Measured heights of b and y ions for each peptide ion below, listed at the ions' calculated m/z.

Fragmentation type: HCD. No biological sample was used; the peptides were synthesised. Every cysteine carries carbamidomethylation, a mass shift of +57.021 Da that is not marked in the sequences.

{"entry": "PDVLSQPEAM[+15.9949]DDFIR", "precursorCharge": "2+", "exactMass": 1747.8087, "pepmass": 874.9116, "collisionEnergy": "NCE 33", "peaks": [[175.1190, 22, "y1"], [213.0870, 97, "b2"], [288.2030, 12, "y2"], [312.1554, 8, "b3"], [506.7238, 6, "y8²⁺"], [737.3828, 100, "b7"], [1012.4404, 33, "y8"], [1536.7363, 42, "y13"], [1651.7632, 25, "y14"]]}

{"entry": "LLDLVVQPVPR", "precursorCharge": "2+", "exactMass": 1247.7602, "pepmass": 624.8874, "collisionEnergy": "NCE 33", "peaks": [[175.1190, 13, "y1"], [227.1754, 23, "b2"], [272.1717, 15, "y2"], [342.2024, 71, "b3"], [455.2864, 11, "b4"], [468.2929, 48, "y4"], [554.3548, 7, "b5"], [596.3515, 31, "y5"], [695.4199, 100, "y6"], [794.4883, 59, "y7"], [907.5724, 24, "y8"], [1022.5993, 89, "y9"], [1135.6833, 4, "y10"]]}

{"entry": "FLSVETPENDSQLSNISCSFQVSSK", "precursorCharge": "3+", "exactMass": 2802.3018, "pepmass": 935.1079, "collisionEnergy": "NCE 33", "peaks": [[147.1128, 35, "y1"], [234.1448, 22, "y2"], [261.1598, 37, "b2"], [321.1768, 61, "y3"], [348.1898, 26, "y6²⁺"], [348.1918, 26, "b3"], [420.2453, 36, "y4"], [447.2602, 5, "b4"], [548.3038, 19, "y5"], [576.3028, 6, "b5"], [677.3505, 15, "b6"], [695.3723, 13, "y6"], [782.4043, 32, "y7"], [903.4458, 5, "b8"], [942.4349, 35, "y8"], [1029.4669, 100, "y9"], [1114.5104, 4, "y20²⁺"], [1132.5157, 5, "b10"], [1142.5510, 17, "y10"], [1256.5940, 14, "y11"], [1328.6240, 6, "y24²⁺"], [1343.6260, 25, "y12"], [1456.7101, 10, "y13"]]}

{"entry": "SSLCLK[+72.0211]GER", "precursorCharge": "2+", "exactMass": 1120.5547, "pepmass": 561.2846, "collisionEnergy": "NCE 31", "peaks": [[175.0713, 4, "b2"], [175.1190, 9, "y1"], [281.1532, 1, "y4²⁺"], [288.1554, 2, "b3"], [304.1616, 2, "y2"], [337.6952, 1, "y5²⁺"], [361.1830, 13, "y3"], [561.2991, 100, "y4"], [674.3832, 17, "y5"], [761.3862, 1, "b6"], [818.4077, 1, "b7"], [947.4503, 1, "b8"], [947.4979, 1, "y7"]]}

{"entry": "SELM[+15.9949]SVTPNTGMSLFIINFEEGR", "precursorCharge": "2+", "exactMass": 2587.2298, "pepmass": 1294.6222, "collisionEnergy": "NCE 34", "peaks": [[175.1190, 82, "y1"], [217.0819, 31, "b2"], [232.1404, 22, "y2"], [330.1660, 52, "b3"], [361.1830, 28, "y3"], [477.2014, 20, "b4"], [490.2256, 23, "y4"], [751.3369, 39, "y6"], [864.4210, 43, "y7"], [864.4247, 43, "y15²⁺"], [1124.5735, 32, "y9"], [1324.6896, 47, "y11"], [1455.7301, 27, "y12"], [1512.7516, 24, "y13"], [1824.8949, 100, "y16"], [1925.9426, 37, "y17"]]}

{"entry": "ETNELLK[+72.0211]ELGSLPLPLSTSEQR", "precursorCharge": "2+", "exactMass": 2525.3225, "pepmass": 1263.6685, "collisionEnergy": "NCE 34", "peaks": [[175.1190, 12, "y1"], [231.0975, 2, "b2"], [303.1775, 16, "y2"], [345.1405, 10, "b3"], [432.2201, 2, "y3"], [474.1831, 12, "b4"], [519.2521, 5, "y4"], [587.2672, 8, "b5"], [620.2998, 6, "y5"], [700.3512, 6, "b6"], [707.3318, 12, "y6"], [900.4673, 10, "b7"], [917.4687, 48, "y8"], [1029.5099, 3, "b8"], [1030.5527, 5, "y9"], [1127.6055, 100, "y10"], [1142.5940, 2, "b9"], [1240.6896, 16, "y11"], [1327.7216, 17, "y12"], [1384.7430, 44, "y13"], [1497.8271, 18, "y14"], [1609.8683, 4, "b14"], [1626.8698, 17, "y15"], [1826.9858, 8, "y16"], [1940.0698, 3, "y17"]]}

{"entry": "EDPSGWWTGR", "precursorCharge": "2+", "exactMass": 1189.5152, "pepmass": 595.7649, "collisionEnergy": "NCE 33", "peaks": [[175.1190, 12, "y1"], [232.1404, 9, "y2"], [245.0768, 11, "b2"], [333.1881, 31, "y3"], [353.1770, 3, "y5²⁺"], [473.7301, 48, "y8²⁺"], [519.2674, 75, "y4"], [531.2436, 8, "y9²⁺"], [705.3467, 23, "y5"], [762.3682, 72, "y6"], [849.4002, 100, "y7"], [946.4530, 53, "y8"]]}

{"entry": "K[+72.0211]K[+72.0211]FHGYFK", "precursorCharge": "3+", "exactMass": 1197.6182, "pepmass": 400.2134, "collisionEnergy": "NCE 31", "peaks": [[147.1128, 100, "y1"], [201.1234, 6, "b2²⁺"], [257.6367, 1, "y4²⁺"], [274.6576, 1, "b3²⁺"], [294.1812, 59, "y2"], [326.1661, 52, "y5²⁺"], [343.1870, 37, "b4²⁺"], [371.6978, 57, "b5²⁺"], [399.7003, 67, "y6²⁺"], [453.2294, 24, "b6²⁺"], [457.2445, 16, "y3"], [499.7584, 83, "y7²⁺"], [514.2660, 97, "y4"], [526.7636, 3, "b7²⁺"], [548.3079, 14, "b3"], [651.3250, 30, "y5"], [685.3668, 8, "b4"], [742.3882, 24, "b5"], [798.3933, 11, "y6"], [905.4516, 23, "b6"]]}

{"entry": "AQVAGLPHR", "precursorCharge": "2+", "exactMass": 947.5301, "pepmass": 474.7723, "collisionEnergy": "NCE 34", "peaks": [[175.1190, 27, "y1"], [200.1030, 95, "b2"], [299.1714, 16, "b3"], [312.1779, 3, "y2"], [325.6903, 2, "y6²⁺"], [370.2085, 1, "b4"], [375.2245, 1, "y7²⁺"], [409.2306, 42, "y3"], [427.2299, 1, "b5"], [522.3147, 6, "y4"], [579.3362, 47, "y5"], [650.3733, 98, "y6"], [749.4417, 100, "y7"]]}

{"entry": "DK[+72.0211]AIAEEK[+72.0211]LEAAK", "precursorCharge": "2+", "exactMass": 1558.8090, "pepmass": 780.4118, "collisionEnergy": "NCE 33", "peaks": [[147.1128, 100, "y1"], [218.1499, 95, "y2"], [289.1870, 76, "y3"], [316.1503, 4, "b2"], [418.2296, 51, "y4"], [571.8006, 12, "b9²⁺"], [636.3219, 6, "b10²⁺"], [1142.5940, 86, "b9"], [1271.6366, 64, "b10"], [1342.6737, 47, "b11"], [1413.7108, 27, "b12"]]}

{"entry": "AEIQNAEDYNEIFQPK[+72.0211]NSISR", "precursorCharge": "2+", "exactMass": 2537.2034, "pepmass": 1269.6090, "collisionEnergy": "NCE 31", "peaks": [[175.1190, 21, "y1"], [201.0870, 14, "b2"], [262.1510, 12, "y2"], [314.1711, 10, "b3"], [375.2350, 6, "y3"], [442.2296, 3, "b4"], [462.2671, 6, "y4"], [556.2725, 7, "b5"], [576.3100, 14, "y5"], [627.3097, 9, "b6"], [756.3522, 5, "b7"], [776.4261, 10, "y6"], [871.3792, 2, "b8"], [873.4789, 100, "y7"], [1001.5374, 27, "y8"], [1148.4855, 1, "b10"], [1148.6058, 24, "y9"], [1261.6899, 8, "y10"], [1277.5281, 6, "b11"], [1390.6121, 1, "b12"], [1390.7325, 1, "y11"], [1504.7754, 9, "y12"], [1537.6805, 1, "b13"], [1667.8387, 1, "y13"], [1782.8657, 4, "y14"], [1911.9083, 2, "y15"]]}

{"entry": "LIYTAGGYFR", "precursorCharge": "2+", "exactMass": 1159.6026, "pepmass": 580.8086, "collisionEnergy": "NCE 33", "peaks": [[175.1190, 18, "y1"], [227.1754, 32, "b2"], [322.1874, 3, "y2"], [390.2387, 9, "b3"], [524.2665, 4, "y9²⁺"], [542.2722, 3, "y4"], [599.2936, 34, "y5"], [670.3307, 38, "y6"], [771.3784, 48, "y7"], [934.4418, 100, "y8"], [1047.5258, 6, "y9"]]}

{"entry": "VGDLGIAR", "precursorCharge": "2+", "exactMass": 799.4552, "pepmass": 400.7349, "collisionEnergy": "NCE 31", "peaks": [[175.1190, 85, "y1"], [246.1561, 23, "y2"], [272.1241, 83, "b3"], [322.6899, 4, "y6²⁺"], [359.2401, 60, "y3"], [385.2082, 1, "b4"], [416.2616, 93, "y4"], [442.2296, 10, "b5"], [529.3456, 35, "y5"], [555.3137, 6, "b6"], [626.3508, 31, "b7"], [644.3726, 52, "y6"], [701.3940, 100, "y7"]]}

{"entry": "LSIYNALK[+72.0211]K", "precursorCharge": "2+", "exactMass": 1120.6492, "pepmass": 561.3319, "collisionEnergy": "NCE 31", "peaks": [[147.1128, 32, "y1"], [201.1234, 63, "b2"], [314.2074, 15, "b3"], [323.2001, 1, "y5²⁺"], [347.2289, 41, "y2"], [404.7318, 3, "y6²⁺"], [460.3130, 24, "y3"], [461.2738, 3, "y7²⁺"], [488.2791, 1, "b8²⁺"], [531.3501, 20, "y4"], [645.3930, 59, "y5"], [662.3508, 7, "b6"], [775.4349, 5, "b7"], [808.4564, 100, "y6"], [921.5404, 28, "y7"], [975.5510, 1, "b8"], [1008.5724, 36, "y8"]]}